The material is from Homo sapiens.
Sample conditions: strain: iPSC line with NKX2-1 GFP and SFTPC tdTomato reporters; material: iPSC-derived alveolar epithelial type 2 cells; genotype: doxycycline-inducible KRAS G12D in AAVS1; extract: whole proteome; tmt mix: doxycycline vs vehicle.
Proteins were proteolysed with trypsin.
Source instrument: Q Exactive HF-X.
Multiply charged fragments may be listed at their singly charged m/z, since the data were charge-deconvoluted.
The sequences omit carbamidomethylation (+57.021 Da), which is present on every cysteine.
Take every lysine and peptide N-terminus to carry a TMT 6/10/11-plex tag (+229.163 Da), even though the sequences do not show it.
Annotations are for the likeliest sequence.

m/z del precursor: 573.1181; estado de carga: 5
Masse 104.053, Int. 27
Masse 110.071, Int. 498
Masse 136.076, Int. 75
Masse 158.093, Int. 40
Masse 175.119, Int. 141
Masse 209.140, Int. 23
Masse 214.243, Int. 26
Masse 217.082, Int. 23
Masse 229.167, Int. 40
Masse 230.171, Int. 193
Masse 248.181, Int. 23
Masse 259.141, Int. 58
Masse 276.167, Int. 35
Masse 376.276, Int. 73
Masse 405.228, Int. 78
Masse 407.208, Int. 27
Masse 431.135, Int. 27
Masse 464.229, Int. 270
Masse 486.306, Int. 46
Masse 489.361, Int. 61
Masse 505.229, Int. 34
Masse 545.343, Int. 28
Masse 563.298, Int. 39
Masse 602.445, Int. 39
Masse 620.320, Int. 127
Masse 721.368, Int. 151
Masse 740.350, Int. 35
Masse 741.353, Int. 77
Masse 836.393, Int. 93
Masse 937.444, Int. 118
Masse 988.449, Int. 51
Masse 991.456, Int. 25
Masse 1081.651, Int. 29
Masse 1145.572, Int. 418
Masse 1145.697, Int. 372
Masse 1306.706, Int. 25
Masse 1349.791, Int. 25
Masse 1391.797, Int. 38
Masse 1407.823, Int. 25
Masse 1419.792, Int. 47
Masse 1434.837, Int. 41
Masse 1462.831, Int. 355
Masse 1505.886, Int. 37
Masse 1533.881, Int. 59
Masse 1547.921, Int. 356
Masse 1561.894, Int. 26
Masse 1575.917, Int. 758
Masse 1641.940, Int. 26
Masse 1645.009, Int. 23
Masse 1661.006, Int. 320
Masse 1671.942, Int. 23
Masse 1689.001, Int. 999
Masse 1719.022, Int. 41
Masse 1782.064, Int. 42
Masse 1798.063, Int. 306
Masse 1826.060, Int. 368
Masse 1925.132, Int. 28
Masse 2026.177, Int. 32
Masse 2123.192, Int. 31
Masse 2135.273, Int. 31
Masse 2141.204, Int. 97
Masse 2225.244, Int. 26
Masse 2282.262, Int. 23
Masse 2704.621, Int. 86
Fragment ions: y1 +R at 175.12, y2 +T at 276.17, y3 +M at 407.21, y4 +G at 464.23, y5 +V at 563.30, y6 +G at 620.32, y7 +T at 721.37, y8 +D at 836.39, y9 +T at 937.44, b2 +CD at 505.23, b6 at 1462.83, b7 +L at 1575.92, b8 +L at 1689.00, b9 +H at 1826.06, b10 +V at 1925.13, b11 +T at 2026.18, b12 +D at 2141.20, y1-NH3 at 158.09, y2-NH3 at 259.14, b12-H2O at 2123.19, b13-NH3 at 2225.24, b14-NH3 at 2282.26, a6 at 1434.84, a7 at 1547.92, a8 at 1661.01, a9 at 1798.06, internal-TD at 217.08, imm M at 104.05, imm H at 110.07, intact tag at 230.17
Peptide: CDKEKNLLHVTDTGVGMTR
Probability: 99%
Formula: C113[13C]12H212N31[15N]3O37S2 | Theoretical neutral mass: 2860.5508 Da | Mass error: +1.2 ppm | Share of listed intensity explained: 73% | Bonds covered: 14 of 18 | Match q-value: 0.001 | Species: Homo sapiens